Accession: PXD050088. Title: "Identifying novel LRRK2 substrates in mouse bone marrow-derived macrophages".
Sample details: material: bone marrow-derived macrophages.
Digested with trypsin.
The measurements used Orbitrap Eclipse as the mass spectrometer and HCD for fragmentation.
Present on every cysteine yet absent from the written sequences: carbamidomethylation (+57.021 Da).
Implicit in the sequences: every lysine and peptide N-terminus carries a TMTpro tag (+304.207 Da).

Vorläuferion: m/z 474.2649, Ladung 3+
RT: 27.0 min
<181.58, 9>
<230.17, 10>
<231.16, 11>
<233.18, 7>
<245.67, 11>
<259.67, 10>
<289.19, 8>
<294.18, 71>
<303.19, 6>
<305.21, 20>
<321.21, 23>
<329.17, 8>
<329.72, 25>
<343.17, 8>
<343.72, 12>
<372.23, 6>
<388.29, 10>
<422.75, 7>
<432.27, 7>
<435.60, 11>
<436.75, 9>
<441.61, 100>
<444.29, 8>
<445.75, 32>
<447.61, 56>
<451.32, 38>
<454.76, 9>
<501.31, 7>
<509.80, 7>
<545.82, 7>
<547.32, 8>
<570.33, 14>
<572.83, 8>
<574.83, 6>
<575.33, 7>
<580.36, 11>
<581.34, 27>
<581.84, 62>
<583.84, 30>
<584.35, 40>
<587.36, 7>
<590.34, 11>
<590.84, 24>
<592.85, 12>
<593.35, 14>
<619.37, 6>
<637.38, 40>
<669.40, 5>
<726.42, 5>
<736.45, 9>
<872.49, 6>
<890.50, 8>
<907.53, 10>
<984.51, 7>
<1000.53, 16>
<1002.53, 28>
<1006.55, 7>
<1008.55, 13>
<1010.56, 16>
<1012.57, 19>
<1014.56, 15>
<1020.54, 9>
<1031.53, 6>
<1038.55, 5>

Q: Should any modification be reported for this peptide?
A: Yes: phosphorylation on S3.

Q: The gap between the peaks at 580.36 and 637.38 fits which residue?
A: Subtraction gives 57.02, which matches the residue mass of glycine (G) (57.02).

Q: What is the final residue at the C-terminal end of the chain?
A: Lysine (K).

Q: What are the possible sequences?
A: RGS(+79.97)VGEK (confidence 0.99)

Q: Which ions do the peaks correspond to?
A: {"231.16": "b1++", "259.67": "b2++", "294.18": "b3-H3PO4++", "305.21": "tag ion", "343.17": "b3++", "343.72": "b4-H3PO4++", "372.23": "b5-H3PO4++", "436.75": "b6-H3PO4++", "441.61": "p-H3PO4+++", "451.32": "y1", "501.31": "b2-NH3", "580.36": "y2", "587.36": "b3-H3PO4", "619.37": "y3-H2O", "637.38": "y3", "736.45": "y4", "872.49": "b6-H3PO4"}

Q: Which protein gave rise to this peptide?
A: Rab11 family-interacting protein 5 (Rab11fip5, Q8R361), residues 472 to 478.